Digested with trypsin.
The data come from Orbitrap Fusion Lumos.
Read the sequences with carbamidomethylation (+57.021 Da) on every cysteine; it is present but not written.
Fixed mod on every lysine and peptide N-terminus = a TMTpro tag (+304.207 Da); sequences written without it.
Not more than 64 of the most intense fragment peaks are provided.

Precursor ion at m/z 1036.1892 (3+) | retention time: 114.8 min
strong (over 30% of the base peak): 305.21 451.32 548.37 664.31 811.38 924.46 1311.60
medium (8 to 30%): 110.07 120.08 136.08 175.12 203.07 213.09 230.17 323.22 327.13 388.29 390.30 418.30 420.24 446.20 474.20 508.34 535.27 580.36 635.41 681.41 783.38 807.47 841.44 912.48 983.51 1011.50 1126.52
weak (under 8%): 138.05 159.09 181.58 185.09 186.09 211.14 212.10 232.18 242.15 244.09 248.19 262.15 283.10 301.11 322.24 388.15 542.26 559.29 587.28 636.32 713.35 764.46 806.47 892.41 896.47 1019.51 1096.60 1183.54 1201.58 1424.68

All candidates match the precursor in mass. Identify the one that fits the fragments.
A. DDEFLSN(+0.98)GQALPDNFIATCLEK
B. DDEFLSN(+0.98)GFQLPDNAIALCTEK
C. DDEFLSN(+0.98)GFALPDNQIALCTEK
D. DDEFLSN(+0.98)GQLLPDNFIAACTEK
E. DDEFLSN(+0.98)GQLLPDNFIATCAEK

D - DDEFLSN(+0.98)GQLLPDNFIAACTEK. Number of matched b and y ions: 11 for A, 12 for B, 12 for C, 17 for D and 15 for E.

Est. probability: 0.99
Marked peaks: 120.08 [imm(F)] | 185.09 [internal-PD-CO] | 186.09 [internal-GQ] | 203.07 [internal-SN(+0.98)] | 211.14 [internal-LP] | 213.09 [internal-PD] | 242.15 [internal-QL] | 301.11 [internal-N(+0.98)GQ] | 305.21 [whole tag] | 327.13 [internal-PDN] | 388.15 [internal-SN(+0.98)GQ] | 420.24 [b1] | 451.32 [y1] | 474.20 [internal-PDNF] | 535.27 [b2] | 580.36 [y2] | 587.28 [internal-PDNFI] | 636.32 [a3] | 664.31 [b3] | 681.41 [y3] | 783.38 [a4] | 811.38 [b4] | 841.44 [y4] | 896.47 [a5] | 912.48 [y5] | 924.46 [b5] | 983.51 [y6] | 1011.50 [b6] | 1096.60 [y7] | 1126.52 [b7] | 1183.54 [b8] | 1311.60 [b9] | 1424.68 [b10]